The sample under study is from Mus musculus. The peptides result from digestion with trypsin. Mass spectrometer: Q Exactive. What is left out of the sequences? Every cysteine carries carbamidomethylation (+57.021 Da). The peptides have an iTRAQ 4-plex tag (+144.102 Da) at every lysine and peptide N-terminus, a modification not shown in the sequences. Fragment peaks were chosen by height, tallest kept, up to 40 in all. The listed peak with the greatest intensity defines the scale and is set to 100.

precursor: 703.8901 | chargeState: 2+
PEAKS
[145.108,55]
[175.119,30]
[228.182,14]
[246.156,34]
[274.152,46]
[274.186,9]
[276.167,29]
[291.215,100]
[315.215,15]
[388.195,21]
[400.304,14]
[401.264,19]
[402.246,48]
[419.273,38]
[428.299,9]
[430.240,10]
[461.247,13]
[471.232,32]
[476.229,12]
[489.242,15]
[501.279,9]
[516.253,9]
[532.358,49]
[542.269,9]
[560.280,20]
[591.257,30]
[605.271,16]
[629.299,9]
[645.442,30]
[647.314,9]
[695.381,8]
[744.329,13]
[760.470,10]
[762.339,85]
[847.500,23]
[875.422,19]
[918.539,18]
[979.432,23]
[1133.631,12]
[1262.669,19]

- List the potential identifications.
  ENTASDILQK
Estimated probability: 0.99
Other candidates: none close

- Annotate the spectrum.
  whole tag 145.108 | a1 246.156 | b1 274.152 | y1-NH3 274.186 | y1 291.215 | b2 388.195 | y2-H2O 401.264 | y2-NH3 402.246 | y2 419.273 | a3 461.247 | b3-H2O 471.232 | b3 489.242 | y3 532.358 | b4-H2O 542.269 | b4 560.280 | b5-H2O 629.299 | y4 645.442 | b5 647.314 | parent-NH3++ 695.381 | b6-H2O 744.329 | y5 760.470 | b6 762.339 | y6 847.500 | b7 875.422 | y7 918.539 | y9 1133.631

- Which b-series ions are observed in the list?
  b1, b2, b3, b4, b5, b6 and b7.